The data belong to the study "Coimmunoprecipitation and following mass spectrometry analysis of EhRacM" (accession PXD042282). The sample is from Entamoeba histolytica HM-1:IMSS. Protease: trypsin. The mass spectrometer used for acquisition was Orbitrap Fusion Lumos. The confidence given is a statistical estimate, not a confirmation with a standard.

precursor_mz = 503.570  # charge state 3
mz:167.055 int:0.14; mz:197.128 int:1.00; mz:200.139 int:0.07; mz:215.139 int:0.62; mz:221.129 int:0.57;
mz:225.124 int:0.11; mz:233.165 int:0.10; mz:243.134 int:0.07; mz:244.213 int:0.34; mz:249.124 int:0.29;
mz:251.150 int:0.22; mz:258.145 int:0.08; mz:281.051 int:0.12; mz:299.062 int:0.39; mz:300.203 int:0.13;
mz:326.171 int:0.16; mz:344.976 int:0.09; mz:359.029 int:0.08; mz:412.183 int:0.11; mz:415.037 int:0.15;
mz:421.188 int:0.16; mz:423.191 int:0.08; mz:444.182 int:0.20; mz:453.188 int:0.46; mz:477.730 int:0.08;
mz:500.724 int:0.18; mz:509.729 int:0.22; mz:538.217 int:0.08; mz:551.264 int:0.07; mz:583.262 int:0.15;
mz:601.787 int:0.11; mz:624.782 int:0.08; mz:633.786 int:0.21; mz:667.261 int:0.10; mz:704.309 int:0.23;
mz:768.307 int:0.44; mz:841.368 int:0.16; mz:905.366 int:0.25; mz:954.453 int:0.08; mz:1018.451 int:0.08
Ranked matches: {"EITFLHTEDM(ox)EK": "99%"}
Mods: oxidation on M10 | Matched intensity: 67% | Bonds covered: 8 of 11 | Protein: Aspartate--ammonia ligase, putative (EHI_148470, C4LT17) | Organism: Entamoeba histolytica | Measured neutral mass: 1507.688 Da
Fragment ions: 423.191 [y3 +M(ox)EK], 538.217 [y4 +D], 667.261 [y5 +E], 768.307 [y6 +T], 905.366 [y7 +H], 453.188 [y7²⁺], 1018.451 [y8 +L], 509.729 [y8²⁺], 583.262 [y9²⁺ +F], 633.786 [y10²⁺ +T], 243.134 [b2 +EI], 258.145 [y2-H2O], 704.309 [y6-CH4SO], 841.368 [y7-CH4SO], 421.188 [y7-CH4SO²⁺], 444.182 [y7-H2O²⁺], 954.453 [y8-CH4SO], 477.730 [y8-CH4SO²⁺], 500.724 [y8-H2O²⁺], 551.264 [y9-CH4SO²⁺], 601.787 [y10-CH4SO²⁺], 624.782 [y10-H2O²⁺], 225.124 [b2-H2O], 326.171 [b3-H2O], 215.139 [a2], 221.129 [TF-CO internal], 249.124 [TF internal], 251.150 [LH internal]